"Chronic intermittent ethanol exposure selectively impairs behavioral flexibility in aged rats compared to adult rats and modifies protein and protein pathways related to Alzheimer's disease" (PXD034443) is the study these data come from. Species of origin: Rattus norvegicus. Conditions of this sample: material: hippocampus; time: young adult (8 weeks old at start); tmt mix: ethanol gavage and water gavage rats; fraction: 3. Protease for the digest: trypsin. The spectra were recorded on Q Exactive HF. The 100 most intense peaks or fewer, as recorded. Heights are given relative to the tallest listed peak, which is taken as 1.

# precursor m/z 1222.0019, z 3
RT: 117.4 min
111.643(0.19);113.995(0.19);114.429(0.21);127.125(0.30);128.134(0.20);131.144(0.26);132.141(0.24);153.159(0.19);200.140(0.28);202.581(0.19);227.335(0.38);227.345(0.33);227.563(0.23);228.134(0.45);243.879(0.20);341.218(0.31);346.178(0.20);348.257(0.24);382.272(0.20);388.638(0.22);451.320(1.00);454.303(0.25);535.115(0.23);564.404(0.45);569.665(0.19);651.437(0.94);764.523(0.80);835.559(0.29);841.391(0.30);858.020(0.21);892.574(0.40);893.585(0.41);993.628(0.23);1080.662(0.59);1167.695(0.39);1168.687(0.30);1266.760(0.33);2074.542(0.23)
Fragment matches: {"451.320": "y1", "564.404": "y2", "651.437": "y3", "764.523": "y4", "835.559": "y5", "892.574": "y6", "993.628": "y7", "1080.662": "y8", "1167.695": "y9", "1266.760": "y10", "228.134": "b2", "341.218": "b3", "454.303": "b4", "200.140": "a2", "346.178": "int TPF", "127.125": "reporter", "128.134": "reporter", "131.144": "reporter", "132.141": "reporter", "893.585": "y6 iso1"}
Candidate peptides:
#1 NILIATGSEVTPFPGITIDEDTIVSSTGALSLK[TMTpro]	90%
PTMs: a TMTpro tag on K33
Molecular formula: C157[13C]7H272N36[15N]2O55
Error: +0.2 ppm
Matched intensity: 66%
Bonds covered: 13 of 32
From protein: Dihydrolipoyl dehydrogenase, mitochondrial (Dld, Q6P6R2)
Residues: 178-210
Species: Rattus norvegicus
Observed mass: 3662.984 Da
Order taken from the database: N1-I2, A5-I23